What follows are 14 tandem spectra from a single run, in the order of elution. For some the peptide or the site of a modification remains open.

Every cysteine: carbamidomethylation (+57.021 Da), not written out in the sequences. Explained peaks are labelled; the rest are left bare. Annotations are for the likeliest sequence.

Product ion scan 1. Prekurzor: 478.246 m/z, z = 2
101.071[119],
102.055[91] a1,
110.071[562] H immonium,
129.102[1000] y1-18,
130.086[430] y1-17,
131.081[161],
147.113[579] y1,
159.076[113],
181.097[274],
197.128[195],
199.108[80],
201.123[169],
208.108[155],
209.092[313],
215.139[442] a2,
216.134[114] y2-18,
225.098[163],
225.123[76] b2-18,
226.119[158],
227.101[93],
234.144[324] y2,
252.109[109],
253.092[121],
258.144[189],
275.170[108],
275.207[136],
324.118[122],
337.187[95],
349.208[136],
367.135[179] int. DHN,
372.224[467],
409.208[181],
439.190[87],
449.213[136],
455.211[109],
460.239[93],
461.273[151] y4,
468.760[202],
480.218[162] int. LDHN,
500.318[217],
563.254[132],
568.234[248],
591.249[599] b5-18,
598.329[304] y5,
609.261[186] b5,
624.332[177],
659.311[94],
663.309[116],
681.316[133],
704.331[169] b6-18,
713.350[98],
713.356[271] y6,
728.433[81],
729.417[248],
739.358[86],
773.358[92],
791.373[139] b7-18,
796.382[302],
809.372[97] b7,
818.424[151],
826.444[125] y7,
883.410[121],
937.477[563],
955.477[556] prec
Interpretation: ELDHNISK
Confidence: 0.99
Not ruled out: none in contention
Matched intensity: 48%

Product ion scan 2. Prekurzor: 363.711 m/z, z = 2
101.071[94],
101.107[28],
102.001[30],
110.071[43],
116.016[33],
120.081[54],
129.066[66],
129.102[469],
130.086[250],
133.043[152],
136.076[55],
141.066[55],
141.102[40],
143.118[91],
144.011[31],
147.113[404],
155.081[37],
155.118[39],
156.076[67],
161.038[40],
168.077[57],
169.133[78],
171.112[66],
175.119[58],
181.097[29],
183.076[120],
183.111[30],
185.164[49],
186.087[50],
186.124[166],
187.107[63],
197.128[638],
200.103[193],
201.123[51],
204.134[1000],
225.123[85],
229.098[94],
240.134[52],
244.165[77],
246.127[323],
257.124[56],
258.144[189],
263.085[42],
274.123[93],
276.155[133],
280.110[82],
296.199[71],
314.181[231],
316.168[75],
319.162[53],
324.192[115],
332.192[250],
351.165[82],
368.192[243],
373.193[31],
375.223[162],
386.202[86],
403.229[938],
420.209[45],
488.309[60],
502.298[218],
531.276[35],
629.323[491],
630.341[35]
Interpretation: not identified

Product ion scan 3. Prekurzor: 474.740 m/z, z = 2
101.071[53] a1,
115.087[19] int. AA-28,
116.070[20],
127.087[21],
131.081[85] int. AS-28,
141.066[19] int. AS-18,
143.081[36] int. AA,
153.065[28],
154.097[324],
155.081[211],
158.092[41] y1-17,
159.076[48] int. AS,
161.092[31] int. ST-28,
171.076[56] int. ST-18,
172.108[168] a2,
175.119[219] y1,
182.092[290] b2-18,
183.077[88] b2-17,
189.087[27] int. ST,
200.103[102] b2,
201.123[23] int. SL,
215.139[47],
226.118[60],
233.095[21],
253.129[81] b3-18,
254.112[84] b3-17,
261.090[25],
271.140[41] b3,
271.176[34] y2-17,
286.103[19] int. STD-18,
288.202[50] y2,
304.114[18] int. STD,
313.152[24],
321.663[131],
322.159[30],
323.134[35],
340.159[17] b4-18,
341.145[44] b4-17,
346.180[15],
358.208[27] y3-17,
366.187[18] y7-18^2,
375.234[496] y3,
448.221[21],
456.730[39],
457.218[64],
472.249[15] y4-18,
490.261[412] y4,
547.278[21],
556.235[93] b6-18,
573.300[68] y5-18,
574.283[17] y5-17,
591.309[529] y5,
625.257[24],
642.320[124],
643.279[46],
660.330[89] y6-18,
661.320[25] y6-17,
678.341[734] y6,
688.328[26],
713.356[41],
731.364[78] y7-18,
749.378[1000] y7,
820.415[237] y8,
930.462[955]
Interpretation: QAASTDSLR
Confidence: 0.99
Not ruled out: none in contention
Matched intensity: 70%

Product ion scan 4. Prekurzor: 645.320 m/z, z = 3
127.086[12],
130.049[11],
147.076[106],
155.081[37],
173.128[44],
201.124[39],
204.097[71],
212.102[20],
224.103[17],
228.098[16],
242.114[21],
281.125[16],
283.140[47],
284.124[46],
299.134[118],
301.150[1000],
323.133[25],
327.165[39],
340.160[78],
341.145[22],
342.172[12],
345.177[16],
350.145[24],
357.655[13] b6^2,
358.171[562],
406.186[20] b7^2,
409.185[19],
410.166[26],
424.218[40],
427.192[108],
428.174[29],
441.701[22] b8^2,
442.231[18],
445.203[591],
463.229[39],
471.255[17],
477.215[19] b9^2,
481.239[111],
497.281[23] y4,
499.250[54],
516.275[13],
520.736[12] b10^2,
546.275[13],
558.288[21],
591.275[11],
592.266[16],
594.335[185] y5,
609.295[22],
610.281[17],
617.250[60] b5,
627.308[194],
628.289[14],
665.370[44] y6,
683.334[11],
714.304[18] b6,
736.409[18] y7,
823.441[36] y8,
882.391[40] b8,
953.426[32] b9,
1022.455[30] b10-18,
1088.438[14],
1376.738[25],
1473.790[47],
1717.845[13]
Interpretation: RSEDEPPAASASAAPPPQR
Confidence: 0.90
Not ruled out: none in contention
Matched intensity: 13%

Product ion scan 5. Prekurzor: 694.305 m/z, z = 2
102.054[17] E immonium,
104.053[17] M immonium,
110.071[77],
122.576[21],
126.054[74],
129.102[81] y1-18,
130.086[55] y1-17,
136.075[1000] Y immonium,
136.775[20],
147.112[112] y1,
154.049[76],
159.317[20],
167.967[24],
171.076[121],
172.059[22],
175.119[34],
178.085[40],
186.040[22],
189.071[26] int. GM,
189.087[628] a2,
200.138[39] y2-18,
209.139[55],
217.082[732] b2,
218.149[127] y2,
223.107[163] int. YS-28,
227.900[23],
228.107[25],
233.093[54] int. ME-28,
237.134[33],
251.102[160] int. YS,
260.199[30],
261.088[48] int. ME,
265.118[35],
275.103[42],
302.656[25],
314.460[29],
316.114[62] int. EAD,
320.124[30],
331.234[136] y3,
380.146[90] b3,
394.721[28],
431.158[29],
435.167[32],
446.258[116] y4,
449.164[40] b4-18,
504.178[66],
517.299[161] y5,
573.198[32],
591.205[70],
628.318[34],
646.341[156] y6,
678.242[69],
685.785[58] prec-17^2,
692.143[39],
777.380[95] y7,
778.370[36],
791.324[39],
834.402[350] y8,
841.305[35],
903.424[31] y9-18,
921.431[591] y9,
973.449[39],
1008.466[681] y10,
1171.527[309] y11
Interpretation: SEYSSGMEADIAK
Confidence: 0.99
Not ruled out: none in contention
Matched intensity: 81%

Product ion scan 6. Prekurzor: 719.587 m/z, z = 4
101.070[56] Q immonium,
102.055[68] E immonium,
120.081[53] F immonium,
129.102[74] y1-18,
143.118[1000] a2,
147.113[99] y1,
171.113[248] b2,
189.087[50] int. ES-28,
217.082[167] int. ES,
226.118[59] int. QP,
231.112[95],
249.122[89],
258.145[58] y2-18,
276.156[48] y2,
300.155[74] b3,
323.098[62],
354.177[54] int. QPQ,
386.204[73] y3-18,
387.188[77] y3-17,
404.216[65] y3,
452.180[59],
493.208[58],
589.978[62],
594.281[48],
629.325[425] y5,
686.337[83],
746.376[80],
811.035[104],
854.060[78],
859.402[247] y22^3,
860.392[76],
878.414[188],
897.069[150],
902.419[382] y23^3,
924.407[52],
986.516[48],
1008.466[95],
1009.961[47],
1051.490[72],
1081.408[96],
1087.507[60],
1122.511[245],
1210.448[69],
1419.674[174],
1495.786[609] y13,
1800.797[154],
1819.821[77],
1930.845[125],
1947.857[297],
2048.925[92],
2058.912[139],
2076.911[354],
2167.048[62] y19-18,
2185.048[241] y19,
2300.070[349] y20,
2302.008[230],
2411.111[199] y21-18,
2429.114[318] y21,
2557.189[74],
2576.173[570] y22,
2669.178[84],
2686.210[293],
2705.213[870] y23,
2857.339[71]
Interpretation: GIEFEDESSDRDARPALETQPQQEK
Confidence: 0.90
Not ruled out: none in contention
Matched intensity: 61%

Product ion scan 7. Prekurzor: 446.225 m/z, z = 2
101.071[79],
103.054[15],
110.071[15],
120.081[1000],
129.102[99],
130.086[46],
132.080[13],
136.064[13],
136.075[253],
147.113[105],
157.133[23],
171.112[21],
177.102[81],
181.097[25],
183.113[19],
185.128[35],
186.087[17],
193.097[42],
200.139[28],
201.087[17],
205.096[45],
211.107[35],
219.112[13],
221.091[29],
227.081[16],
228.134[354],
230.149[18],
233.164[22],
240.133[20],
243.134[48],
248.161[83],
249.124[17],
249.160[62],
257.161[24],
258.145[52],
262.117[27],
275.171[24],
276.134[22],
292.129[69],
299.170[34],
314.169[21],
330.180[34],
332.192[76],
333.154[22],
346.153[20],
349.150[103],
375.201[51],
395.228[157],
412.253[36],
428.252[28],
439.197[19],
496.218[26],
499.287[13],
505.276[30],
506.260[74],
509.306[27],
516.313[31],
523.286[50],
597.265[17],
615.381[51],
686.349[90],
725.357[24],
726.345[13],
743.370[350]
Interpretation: unknown

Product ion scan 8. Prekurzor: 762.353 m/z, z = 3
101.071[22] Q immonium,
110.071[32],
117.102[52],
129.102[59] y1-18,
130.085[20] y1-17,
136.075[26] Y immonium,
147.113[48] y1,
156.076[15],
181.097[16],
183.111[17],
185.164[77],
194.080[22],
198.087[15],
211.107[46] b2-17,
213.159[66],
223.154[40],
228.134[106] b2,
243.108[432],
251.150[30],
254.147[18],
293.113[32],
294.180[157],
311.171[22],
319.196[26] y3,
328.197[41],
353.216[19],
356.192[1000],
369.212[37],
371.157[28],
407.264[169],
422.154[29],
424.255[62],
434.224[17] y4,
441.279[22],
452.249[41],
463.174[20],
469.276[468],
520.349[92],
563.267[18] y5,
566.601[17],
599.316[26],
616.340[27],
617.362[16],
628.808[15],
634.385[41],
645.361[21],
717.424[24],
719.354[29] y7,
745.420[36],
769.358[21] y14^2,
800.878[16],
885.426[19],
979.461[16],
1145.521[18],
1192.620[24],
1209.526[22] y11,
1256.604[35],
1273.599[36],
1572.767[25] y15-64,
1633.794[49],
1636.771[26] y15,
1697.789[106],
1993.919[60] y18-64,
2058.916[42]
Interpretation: VQYEEVAEKDDLM[+15.9949]GVEDTAK
Confidence: 0.90
Not ruled out: none in contention
Matched intensity: 13%

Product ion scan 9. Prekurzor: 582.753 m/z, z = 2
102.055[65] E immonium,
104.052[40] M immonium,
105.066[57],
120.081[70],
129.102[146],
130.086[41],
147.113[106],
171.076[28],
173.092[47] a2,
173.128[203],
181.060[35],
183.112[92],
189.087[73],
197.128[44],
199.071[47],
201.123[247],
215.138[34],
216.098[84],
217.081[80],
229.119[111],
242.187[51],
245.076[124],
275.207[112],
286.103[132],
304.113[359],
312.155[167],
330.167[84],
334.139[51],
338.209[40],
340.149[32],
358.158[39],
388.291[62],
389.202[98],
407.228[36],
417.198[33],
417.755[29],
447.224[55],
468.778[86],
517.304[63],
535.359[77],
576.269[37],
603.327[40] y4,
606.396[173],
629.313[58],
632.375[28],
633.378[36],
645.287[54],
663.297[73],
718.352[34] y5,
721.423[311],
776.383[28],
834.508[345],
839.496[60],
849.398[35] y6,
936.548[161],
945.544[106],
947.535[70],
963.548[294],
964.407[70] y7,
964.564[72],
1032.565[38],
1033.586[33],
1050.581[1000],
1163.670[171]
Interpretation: AEDMDLEWR
Confidence: 0.90
Not ruled out: none in contention
Matched intensity: 5%

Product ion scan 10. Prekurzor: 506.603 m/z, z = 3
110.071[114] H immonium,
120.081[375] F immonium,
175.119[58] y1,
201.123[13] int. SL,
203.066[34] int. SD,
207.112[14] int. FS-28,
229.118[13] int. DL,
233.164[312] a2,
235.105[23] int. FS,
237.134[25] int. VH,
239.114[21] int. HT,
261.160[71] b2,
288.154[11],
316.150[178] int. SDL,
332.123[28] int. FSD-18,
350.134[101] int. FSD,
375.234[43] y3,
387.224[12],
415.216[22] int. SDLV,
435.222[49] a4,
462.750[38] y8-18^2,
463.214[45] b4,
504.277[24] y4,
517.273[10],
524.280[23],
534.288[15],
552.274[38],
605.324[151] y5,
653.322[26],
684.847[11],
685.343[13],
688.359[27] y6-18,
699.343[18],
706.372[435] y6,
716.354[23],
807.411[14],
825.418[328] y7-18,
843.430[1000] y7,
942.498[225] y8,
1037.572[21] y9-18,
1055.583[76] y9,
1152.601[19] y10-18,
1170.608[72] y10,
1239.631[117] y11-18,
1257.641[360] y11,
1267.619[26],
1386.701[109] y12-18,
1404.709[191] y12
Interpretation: LFSDLVHTTESLR
Confidence: 0.99
Not ruled out: none in contention
Matched intensity: 95%

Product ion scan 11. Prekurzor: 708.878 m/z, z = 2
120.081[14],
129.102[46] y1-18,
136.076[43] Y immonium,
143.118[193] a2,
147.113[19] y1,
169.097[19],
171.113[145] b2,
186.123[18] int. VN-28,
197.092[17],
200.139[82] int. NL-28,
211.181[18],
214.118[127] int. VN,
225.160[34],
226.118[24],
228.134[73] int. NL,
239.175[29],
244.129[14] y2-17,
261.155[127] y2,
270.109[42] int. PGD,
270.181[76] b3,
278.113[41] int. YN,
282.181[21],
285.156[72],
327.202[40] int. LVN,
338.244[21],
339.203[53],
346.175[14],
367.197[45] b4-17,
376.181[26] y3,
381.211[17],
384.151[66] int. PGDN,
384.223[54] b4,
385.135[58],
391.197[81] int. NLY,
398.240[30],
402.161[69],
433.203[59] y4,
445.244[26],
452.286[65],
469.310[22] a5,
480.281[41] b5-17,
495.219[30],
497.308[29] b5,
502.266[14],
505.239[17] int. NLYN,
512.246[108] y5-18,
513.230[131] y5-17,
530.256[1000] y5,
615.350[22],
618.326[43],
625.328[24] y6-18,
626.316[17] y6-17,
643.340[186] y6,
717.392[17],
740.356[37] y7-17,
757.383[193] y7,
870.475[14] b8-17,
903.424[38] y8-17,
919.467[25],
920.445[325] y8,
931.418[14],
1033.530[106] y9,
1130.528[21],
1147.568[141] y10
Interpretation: GLVNLYNLPGDNK
Confidence: 0.99
Not ruled out: none in contention
Matched intensity: 83%

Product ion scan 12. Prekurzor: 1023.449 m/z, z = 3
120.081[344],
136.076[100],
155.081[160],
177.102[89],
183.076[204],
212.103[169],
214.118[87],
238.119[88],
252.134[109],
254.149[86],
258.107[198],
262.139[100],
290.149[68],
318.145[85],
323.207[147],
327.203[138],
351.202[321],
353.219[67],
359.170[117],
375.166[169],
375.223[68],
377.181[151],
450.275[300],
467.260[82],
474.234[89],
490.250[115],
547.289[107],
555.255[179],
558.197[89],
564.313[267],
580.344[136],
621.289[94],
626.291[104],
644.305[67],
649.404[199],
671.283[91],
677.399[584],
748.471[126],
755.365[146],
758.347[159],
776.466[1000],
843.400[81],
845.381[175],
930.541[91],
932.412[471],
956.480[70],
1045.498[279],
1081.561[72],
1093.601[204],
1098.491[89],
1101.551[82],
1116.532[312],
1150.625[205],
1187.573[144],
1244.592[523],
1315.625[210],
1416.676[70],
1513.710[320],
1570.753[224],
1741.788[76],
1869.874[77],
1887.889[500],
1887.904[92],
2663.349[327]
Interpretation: no peptide assigned

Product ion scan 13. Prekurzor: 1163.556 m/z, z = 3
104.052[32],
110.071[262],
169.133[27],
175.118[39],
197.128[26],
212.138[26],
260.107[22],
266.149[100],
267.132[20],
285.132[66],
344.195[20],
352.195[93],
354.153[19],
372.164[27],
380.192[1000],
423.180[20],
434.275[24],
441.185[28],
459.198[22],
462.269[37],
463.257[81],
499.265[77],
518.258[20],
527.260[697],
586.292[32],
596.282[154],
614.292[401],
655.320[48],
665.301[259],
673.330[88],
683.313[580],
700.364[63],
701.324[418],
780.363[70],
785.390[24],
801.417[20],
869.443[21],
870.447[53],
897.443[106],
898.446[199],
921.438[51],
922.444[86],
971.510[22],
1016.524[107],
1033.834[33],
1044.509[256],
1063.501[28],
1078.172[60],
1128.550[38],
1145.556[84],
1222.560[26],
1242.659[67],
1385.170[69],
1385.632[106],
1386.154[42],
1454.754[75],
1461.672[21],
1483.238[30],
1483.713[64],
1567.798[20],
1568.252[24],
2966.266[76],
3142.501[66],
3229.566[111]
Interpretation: no confident match

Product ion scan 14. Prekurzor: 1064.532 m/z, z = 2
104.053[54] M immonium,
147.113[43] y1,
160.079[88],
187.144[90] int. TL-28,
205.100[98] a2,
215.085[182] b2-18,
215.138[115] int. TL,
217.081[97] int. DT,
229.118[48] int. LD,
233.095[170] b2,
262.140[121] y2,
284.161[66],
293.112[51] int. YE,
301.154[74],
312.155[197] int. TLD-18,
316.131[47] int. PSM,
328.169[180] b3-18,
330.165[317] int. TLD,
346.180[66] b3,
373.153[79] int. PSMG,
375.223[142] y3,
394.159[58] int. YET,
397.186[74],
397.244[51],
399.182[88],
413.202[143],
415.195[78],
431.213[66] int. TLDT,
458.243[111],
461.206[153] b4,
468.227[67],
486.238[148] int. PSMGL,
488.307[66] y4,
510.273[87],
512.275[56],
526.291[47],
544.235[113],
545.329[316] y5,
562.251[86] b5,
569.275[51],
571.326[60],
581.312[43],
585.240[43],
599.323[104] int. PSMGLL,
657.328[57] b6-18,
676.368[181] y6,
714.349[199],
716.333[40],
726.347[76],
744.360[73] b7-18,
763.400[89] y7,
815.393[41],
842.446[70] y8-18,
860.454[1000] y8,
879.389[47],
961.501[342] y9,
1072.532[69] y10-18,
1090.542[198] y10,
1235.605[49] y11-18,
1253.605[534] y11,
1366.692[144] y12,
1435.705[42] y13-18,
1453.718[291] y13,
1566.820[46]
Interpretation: MTLDTLSIYETPSMGLLDK
Confidence: 0.99
Not ruled out: none in contention
Matched intensity: 78%

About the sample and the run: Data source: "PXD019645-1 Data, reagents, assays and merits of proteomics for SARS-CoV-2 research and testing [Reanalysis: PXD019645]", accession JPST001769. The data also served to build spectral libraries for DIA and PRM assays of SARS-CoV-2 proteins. Proteolysis: trypsin. The data come from Orbitrap Fusion Lumos.